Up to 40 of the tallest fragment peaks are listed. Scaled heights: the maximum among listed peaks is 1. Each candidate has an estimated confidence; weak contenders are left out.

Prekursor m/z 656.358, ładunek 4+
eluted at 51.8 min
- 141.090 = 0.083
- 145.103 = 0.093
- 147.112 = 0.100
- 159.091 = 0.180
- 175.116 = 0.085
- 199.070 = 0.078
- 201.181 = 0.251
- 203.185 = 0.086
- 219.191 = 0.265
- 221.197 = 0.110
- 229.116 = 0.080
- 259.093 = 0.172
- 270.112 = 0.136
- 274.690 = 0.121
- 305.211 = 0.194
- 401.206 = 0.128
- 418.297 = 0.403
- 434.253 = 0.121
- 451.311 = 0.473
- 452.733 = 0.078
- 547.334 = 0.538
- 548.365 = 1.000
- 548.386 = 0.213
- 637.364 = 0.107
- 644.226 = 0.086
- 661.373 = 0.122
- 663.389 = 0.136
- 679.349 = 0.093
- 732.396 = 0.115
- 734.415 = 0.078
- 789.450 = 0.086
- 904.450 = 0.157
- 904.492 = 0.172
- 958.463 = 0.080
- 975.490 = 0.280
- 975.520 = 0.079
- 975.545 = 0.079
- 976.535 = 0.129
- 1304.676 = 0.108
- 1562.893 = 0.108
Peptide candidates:
1. (+304.21)-LENQDAIDTAIVGMLADPK(+304.21), probability 99%
Monoisotopic mass: 2621.4196 Da; Matched intensity: 55%; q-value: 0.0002; Measured neutral mass: 2621.403 Da; Order not shown by the fragments: I7-T9, A10-L15
Peak identities: 451.311 (y(1)) | 548.365 (y(2)) | 274.690 (y(2)^2) | 663.389 (y(3)) | 734.415 (y(4)) | 418.297 (b(1)) | 547.334 (b(2)) | 661.373 (b(3)) | 789.450 (b(4)) | 904.450 (b(5)) | 975.490 (b(6)) | 1304.676 (b(9)) | 958.463 (b(6)-NH3) | 229.116 (internal-ID) | 305.211 (tag ion)

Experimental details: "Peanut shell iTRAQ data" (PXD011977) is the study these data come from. The biological source of the sample is Arachis hypogaea. Conditions of this sample: run type: fraction series; material: shell; extract: high-pH reversed-phase peptide fraction; itraq channels: mixed treatment conditions. The digestion used trypsin. Analysis was carried out on TripleTOF 5600.